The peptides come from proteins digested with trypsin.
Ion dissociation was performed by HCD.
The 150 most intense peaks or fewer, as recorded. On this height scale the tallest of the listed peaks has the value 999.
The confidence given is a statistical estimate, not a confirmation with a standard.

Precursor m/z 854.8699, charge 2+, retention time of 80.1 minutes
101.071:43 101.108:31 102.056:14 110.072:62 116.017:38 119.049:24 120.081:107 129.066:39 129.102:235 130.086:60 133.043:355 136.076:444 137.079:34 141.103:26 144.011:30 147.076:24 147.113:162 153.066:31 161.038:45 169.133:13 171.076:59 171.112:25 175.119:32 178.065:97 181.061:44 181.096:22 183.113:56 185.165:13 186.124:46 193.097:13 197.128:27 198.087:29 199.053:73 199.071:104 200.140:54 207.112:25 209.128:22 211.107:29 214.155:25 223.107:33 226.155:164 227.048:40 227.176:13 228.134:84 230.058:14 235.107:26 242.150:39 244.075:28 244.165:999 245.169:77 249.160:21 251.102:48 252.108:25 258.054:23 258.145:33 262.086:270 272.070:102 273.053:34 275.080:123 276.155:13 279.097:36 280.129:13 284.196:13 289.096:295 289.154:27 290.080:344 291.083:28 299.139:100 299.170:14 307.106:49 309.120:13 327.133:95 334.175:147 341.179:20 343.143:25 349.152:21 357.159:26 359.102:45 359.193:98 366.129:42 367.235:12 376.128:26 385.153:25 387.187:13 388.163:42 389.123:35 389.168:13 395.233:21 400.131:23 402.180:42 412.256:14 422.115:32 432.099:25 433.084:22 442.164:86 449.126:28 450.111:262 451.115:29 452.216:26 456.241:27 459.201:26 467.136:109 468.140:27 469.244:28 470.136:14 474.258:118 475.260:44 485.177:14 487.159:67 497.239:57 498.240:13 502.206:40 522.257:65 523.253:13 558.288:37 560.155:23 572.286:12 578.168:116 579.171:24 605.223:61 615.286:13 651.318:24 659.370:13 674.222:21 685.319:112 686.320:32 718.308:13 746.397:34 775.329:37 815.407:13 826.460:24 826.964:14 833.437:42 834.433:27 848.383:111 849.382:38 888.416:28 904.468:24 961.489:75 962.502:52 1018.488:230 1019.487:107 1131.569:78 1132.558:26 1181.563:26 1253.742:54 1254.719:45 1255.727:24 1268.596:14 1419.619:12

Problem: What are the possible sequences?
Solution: C[+57.0215]EC[+57.0215]QIGLYYYDPK
P(correct): 99%

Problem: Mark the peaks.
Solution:
101.071	Imm-Q
101.108	Imm-K
102.056	Imm-E
129.102	y1-H2O
130.086	y1-NH3
133.043	a1
136.076	Imm-Y
137.079	Imm-Y M+1
147.113	y1
171.112	int(IG)
214.155	int(QI-CO)
226.155	y2-H2O
242.150	int(QI)
244.165	y2
245.169	y2 M+1
251.102	int(YD-CO)
262.086	a2
272.070	b2-H2O
279.097	int(YD)
284.196	int(IGL)
289.096	int(C[+57.0215]Q)
290.080	b2
291.083	b2 M+1
299.139	int(YY-CO)
299.170	int(QIG)
327.133	int(YY)
334.175	int(GLY)
341.179	y3-H2O
359.193	y3
402.180	int(C[+57.0215]QI)
412.256	int(QIGL)
422.115	a3
432.099	b3-H2O
442.164	int(YYD)
450.111	b3
451.115	b3 M+1
459.201	int(C[+57.0215]QIG)
497.239	int(GLYY)
498.240	int(GLYY) M+1
522.257	y4
560.155	b4-H2O
578.168	b4
579.171	b4 M+1
605.223	int(YYYD)
674.222	b5-NH3
685.319	y5
686.320	y5 M+1
848.383	y6
849.382	y6 M+1
1018.488	y8
1019.487	y8 M+1
1131.569	y9

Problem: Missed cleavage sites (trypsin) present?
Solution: No.

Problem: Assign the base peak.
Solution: The peak at m/z 244.165 comes from y2, that is, the last 2 residues (PK), charge 1+.

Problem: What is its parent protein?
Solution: Tumor necrosis factor receptor superfamily member 23 (Tnfrsf23, Q9ER63, Mus musculus), residues 114 to 126.

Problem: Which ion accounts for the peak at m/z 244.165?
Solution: m/z 244.165 = y2; the last 2 residues (PK), charge 1+.